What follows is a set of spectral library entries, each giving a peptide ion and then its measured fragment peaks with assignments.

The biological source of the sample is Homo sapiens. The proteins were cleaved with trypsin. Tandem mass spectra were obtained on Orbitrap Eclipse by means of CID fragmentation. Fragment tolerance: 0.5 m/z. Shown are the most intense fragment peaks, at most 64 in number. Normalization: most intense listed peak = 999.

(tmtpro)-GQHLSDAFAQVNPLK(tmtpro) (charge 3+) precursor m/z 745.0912
331.21 | 29 y3++
388.36 | 43 y4++
451.31 | 99 y1+
452.29 | 26 y1+ M+1
471.77 | 40 b6++
507.39 | 77 b7++
564.42 | 48 y2+
566.94 | 24
580.96 | 99 b8++
602.39 | 17
616.44 | 150 b9++
625.01 | 55
627.39 | 22 b3+
643.46 | 41 y3-H2O+
644.42 | 42 y3-NH3+
660.69 | 25
661.44 | 426 y3+
662.48 | 142 y3+ M+1
666.42 | 38
680.52 | 539 b10++
681.44 | 100
682.27 | 23
701.27 | 18
710.20 | 26
716.07 | 20
719.31 | 24
720.68 | 73
721.46 | 31
724.18 | 748
725.55 | 19
728.45 | 41
730.08 | 822 b11++
731.09 | 118
732.43 | 31
733.77 | 24
736.64 | 39
757.38 | 23
758.41 | 26 y4-NH3+
773.11 | 48
775.50 | 424 y4+
776.53 | 148 y4+ M+1
777.60 | 27
778.44 | 70
787.13 | 999 b12++
788.00 | 176
824.29 | 21
835.82 | 47
874.54 | 90 y5+
875.47 | 52 y5+ M+1
883.61 | 56
884.46 | 21
892.17 | 94 b14++
892.95 | 34
1002.54 | 22 y6+
1003.64 | 20
1038.30 | 17
1039.35 | 22
1073.64 | 22 y7+
1160.57 | 21 b8+
1231.58 | 33 b9+
1330.89 | 22
1332.77 | 23
1333.75 | 26
1334.65 | 32
Certainty: secure